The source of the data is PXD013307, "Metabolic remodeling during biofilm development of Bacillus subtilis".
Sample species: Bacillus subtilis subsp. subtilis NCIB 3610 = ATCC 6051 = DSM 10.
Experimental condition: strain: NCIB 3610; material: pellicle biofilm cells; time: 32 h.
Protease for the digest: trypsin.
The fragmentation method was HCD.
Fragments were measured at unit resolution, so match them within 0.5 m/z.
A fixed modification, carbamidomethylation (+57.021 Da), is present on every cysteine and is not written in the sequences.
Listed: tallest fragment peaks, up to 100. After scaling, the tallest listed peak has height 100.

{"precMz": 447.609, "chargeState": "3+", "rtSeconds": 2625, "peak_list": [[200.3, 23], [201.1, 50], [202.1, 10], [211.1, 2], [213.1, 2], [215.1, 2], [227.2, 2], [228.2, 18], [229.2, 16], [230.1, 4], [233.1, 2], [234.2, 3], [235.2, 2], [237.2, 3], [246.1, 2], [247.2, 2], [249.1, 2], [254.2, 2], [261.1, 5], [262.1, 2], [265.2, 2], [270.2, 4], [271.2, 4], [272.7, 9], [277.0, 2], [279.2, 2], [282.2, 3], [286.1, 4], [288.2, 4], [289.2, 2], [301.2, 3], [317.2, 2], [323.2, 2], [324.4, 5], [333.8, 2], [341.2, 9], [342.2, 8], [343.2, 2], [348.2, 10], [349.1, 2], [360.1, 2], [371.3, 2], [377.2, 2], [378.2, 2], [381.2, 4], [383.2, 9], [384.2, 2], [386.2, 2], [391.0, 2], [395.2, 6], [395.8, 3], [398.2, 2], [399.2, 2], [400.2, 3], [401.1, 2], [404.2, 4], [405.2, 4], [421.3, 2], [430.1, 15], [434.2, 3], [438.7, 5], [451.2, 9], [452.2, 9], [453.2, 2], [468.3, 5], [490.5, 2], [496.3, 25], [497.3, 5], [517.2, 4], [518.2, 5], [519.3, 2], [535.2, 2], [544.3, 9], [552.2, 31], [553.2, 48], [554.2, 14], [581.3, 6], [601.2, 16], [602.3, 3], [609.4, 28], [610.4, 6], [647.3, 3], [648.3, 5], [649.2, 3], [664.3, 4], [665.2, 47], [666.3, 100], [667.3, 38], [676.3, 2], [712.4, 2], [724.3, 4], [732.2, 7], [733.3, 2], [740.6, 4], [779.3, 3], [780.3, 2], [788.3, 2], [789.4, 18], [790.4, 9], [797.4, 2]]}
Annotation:
261.1 → y3
270.2 → b2
272.7 → y6++
348.2 → y4
383.2 → b3
384.2 → b3 M+1
430.1 → y5-NH3
496.3 → b4
544.3 → y6
601.2 → y7
602.3 → y7 M+1
609.4 → b5
610.4 → b5 M+1
732.2 → y8
733.3 → y8 M+1
797.4 → b7
Peptide call: RILLLMGPVSGGK - 99%
Backbone bonds with an ion: 8 of 12 | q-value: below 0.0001 | Protein: ATP-dependent protease PrkA (prkA, P39134) | Residues: 96-108 | Species: Bacillus subtilis | Measured neutral mass: 1339.805 Da